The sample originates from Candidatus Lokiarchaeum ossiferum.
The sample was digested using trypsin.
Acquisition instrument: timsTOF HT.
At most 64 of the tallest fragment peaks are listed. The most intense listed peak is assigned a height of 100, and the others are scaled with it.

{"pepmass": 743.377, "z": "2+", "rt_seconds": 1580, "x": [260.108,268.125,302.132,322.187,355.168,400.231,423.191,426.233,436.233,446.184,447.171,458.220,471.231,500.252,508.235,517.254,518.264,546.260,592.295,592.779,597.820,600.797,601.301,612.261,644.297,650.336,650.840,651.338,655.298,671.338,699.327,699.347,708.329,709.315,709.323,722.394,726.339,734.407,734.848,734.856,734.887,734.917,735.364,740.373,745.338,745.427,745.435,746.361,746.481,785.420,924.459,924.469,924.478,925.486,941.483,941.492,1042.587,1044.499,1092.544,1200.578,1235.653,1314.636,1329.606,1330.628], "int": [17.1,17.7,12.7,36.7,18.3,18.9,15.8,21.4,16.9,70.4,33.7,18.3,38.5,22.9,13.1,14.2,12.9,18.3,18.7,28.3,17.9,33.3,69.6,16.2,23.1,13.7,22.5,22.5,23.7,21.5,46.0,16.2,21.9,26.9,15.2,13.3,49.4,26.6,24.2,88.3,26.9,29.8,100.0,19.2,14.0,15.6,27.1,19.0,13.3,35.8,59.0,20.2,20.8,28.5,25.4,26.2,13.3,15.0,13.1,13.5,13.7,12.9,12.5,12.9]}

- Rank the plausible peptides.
  WVC(cam)VPSNSRPQR (prob. 99%)

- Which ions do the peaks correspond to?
  - 400.23: y3
- 941.49: y8
- 1200.58: y10
- 600.80: y10(2+)
- 650.34: y11(2+)
- 446.18: b3
- 592.30: b10(2+)
- 740.37: y6-NH3
- 924.47: y8-NH3
- 734.86: prec-NH3(2+)
- 735.36: prec-NH3(2+) M+1